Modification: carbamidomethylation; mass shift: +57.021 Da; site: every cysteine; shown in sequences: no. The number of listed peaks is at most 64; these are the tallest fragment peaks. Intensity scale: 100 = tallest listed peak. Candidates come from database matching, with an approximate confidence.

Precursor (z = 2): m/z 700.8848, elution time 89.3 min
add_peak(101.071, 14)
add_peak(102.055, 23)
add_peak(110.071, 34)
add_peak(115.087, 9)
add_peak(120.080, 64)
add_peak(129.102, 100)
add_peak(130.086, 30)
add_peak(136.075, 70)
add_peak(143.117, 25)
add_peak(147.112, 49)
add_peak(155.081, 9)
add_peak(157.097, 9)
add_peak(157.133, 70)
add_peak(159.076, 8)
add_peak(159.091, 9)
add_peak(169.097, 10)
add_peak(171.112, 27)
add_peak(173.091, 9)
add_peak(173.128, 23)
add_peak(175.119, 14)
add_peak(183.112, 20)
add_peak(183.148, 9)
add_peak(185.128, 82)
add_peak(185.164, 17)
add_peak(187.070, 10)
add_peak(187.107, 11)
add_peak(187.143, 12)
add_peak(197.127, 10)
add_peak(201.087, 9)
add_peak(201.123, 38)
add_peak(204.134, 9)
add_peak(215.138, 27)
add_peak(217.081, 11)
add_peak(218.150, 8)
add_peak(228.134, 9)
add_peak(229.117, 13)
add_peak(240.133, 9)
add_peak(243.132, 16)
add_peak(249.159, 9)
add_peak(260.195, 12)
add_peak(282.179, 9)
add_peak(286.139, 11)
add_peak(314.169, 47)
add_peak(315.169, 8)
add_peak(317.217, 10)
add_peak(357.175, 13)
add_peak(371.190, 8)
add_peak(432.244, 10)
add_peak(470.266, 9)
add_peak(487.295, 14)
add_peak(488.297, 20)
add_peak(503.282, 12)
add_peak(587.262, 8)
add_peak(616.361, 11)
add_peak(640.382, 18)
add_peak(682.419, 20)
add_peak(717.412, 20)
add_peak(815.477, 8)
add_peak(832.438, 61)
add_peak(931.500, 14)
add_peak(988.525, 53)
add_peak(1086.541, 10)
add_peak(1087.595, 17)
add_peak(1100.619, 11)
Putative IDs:
  ALEVGVDTLADAVK (99%)
Chemical formula: C61H105N15O22
Calculated monoisotopic mass: 1399.7559 Da
Error: -0.6 ppm
Intensity explained: 47%
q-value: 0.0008
Order taken from the database: A1-L2, A12-V13
Fragment annotation:
add_peak(101.071, 14) unknown
add_peak(102.055, 23) Imm-E
add_peak(110.071, 34) unknown
add_peak(115.087, 9) unknown
add_peak(120.080, 64) unknown
add_peak(129.102, 100) y1-18
add_peak(130.086, 30) y1-17
add_peak(136.075, 70) unknown
add_peak(143.117, 25) unknown
add_peak(147.112, 49) y1
add_peak(155.081, 9) unknown
add_peak(157.097, 9) unknown
add_peak(157.133, 70) a2
add_peak(159.076, 8) unknown
add_peak(159.091, 9) unknown
add_peak(169.097, 10) unknown
add_peak(171.112, 27) unknown
add_peak(173.091, 9) unknown
add_peak(173.128, 23) unknown
add_peak(175.119, 14) unknown
add_peak(183.112, 20) unknown
add_peak(183.148, 9) unknown
add_peak(185.128, 82) b2
add_peak(185.164, 17) unknown
add_peak(187.070, 10) unknown
add_peak(187.107, 11) unknown
add_peak(187.143, 12) unknown
add_peak(197.127, 10) unknown
add_peak(201.087, 9) unknown
add_peak(201.123, 38) unknown
add_peak(204.134, 9) unknown
add_peak(215.138, 27) unknown
add_peak(217.081, 11) unknown
add_peak(218.150, 8) unknown
add_peak(228.134, 9) unknown
add_peak(229.117, 13) unknown
add_peak(240.133, 9) unknown
add_peak(243.132, 16) unknown
add_peak(249.159, 9) unknown
add_peak(260.195, 12) unknown
add_peak(282.179, 9) unknown
add_peak(286.139, 11) int(EVG)
add_peak(314.169, 47) b3
add_peak(315.169, 8) unknown
add_peak(317.217, 10) y3
add_peak(357.175, 13) int(ADAV)
add_peak(371.190, 8) int(VGVD)
add_peak(432.244, 10) y4
add_peak(470.266, 9) unknown
add_peak(487.295, 14) unknown
add_peak(488.297, 20) unknown
add_peak(503.282, 12) y5
add_peak(587.262, 8) unknown
add_peak(616.361, 11) y6
add_peak(640.382, 18) unknown
add_peak(682.419, 20) unknown
add_peak(717.412, 20) y7
add_peak(815.477, 8) unknown
add_peak(832.438, 61) y8
add_peak(931.500, 14) y9
add_peak(988.525, 53) y10
add_peak(1086.541, 10) unknown
add_peak(1087.595, 17) y11
add_peak(1100.619, 11) unknown

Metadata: For digestion, trypsin was used. Recorded with HCD fragmentation (instrument: Q Exactive Plus).